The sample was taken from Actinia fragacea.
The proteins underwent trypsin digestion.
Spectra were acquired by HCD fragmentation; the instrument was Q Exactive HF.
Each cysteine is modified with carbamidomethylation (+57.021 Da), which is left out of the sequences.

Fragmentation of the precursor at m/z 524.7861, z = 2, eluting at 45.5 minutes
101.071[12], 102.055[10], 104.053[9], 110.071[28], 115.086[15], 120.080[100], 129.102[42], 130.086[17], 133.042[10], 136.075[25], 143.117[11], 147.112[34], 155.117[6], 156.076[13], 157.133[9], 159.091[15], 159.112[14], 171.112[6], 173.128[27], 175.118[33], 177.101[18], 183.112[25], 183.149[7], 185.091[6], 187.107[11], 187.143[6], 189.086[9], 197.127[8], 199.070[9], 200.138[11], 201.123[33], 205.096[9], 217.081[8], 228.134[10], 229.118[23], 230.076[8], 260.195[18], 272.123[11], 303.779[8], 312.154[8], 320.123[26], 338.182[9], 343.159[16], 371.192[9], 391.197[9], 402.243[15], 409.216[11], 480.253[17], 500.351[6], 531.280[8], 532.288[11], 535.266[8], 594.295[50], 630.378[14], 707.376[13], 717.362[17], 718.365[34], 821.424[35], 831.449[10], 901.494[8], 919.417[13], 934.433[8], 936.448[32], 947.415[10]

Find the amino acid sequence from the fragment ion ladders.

Precursor (2+) at m/z 524.7861: neutral mass 1047.558 Da.

y ions read from the C-terminal end; the starting point is water plus a proton (19.018):
y1 147.112: +128.094 = K
y2 260.195: +113.083 = L/I
y ion 630.378: +370.183 = an unassigned stretch
y ion 901.494: +271.116 = a mass that would fit D + R
Interval from the last y ion to the full peptide (MH+): 147.07 = F

b series read N-terminus first; origin at a proton (1.007):
b2 205.096: +204.089 = a mass that would fit F + G
b3 320.123: +115.027 = D

b 205.096 plus y 901.494 differs from the neutral mass plus two protons by 57.02 = G
b 320.123 plus y 630.378 differs from the neutral mass plus two protons by 99.07 = V

From these steps alone: FGDV<gap 370.183>LK. Mass does not tell L from I, so L stands for either.

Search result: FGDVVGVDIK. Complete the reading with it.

370.183: VGVD, 370.185 by calculation
The whole peptide comes to 1047.560 Da, against 1047.558 measured.

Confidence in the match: confident, 99%
Peak assignments: {"immonium F": 120.080, "y1-H2O": 129.102, "y1-NH3": 130.086, "y1": 147.112, "a2": 177.101, "b2": 205.096, "y2": 260.195, "internal GDV": 272.123, "b3": 320.123, "internal GDVV": 371.192, "y6": 630.378, "y9": 901.494}